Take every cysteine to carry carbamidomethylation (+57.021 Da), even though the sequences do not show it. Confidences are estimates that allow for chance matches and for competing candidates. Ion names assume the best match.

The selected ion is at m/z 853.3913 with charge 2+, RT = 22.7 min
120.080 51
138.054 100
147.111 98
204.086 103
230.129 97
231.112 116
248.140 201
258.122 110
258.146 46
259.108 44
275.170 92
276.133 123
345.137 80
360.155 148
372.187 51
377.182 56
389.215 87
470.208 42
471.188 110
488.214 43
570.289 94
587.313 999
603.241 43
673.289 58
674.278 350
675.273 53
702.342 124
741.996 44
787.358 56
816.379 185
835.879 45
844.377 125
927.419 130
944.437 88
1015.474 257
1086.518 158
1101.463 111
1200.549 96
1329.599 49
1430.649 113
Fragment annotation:
- y1 +K, 147.111
- y2 +Q, 275.170
- y3 +N, 389.215
- y5 +PT, 587.313
- y6 +D, 702.342
- y7 +N, 816.379
- y8 +Q, 944.437
- y9 +A, 1015.474
- y10 +A, 1086.518
- y11 +N, 1200.549
- y12 +E, 1329.599
- y13 +T, 1430.649
- b2 +QF, 276.133
- b3 +T, 377.182
- y2-NH3, 258.146
- y3-NH3, 372.187
- y5-NH3, 570.289
- y8-NH3, 927.419
- b2-H2O, 258.122
- b2-NH3, 259.108
- b3-NH3, 360.155
- b4-H2O, 488.214
- b5-NH3, 603.241
- b6-H2O, 673.289
- b6-NH3, 674.278
- b10-H2O, 1101.463
- a2, 248.140
- p-H2O 2+, 844.377
- internal TEN, 345.137
- imm. F, 120.080
Possible sequences:
* QFTENAAQNDPTNQK	0.99
Modified residues: none; Precursor mass error: -1.3 ppm; Cleavages seen: 12 of 14; Taxon: Toxoplasma gondii; Neutral mass: 1704.768 Da; Residues whose order the peaks leave open: Q1-F2, P11-T12

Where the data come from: Sample source (organism): Toxoplasma gondii GT1. The protein sample was treated with trypsin for digestion. Mass spectrometer: Q Exactive Plus.